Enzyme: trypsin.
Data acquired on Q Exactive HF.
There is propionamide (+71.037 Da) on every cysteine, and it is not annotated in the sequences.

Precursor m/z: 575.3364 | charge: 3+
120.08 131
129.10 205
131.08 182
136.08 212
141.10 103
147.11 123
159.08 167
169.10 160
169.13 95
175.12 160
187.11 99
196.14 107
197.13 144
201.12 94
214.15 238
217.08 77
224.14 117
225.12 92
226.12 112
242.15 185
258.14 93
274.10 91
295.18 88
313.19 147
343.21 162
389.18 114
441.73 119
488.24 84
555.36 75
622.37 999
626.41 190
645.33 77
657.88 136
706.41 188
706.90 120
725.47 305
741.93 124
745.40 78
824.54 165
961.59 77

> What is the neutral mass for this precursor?
Computed: 1722.987 Da. Method: (m/z − 1.00728) × 3.

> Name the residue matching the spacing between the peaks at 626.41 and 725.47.
Taking the difference yields 99.06, in agreement with valine (V), residue mass 99.07.

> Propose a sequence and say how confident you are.
QLAPAPGGAHVVALVPAR
Certainty: secure, 99%
Other contenders: none in contention

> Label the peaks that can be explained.
141.10 -> int(AP-CO); 169.10 -> int(AP); 169.13 -> int(VP-CO); 175.12 -> y1; 197.13 -> int(VP); 214.15 -> a2; 224.14 -> b2-H2O; 225.12 -> b2-NH3; 226.12 -> int(APG); 242.15 -> b2; 295.18 -> b3-H2O; 313.19 -> b3; 343.21 -> y3; 441.73 -> b10-H2O++; 555.36 -> y5; 622.37 -> y13++; 626.41 -> y6; 657.88 -> y14++; 706.41 -> y15++; 725.47 -> y7; 741.93 -> y16++; 745.40 -> b9-H2O; 824.54 -> y8; 961.59 -> y9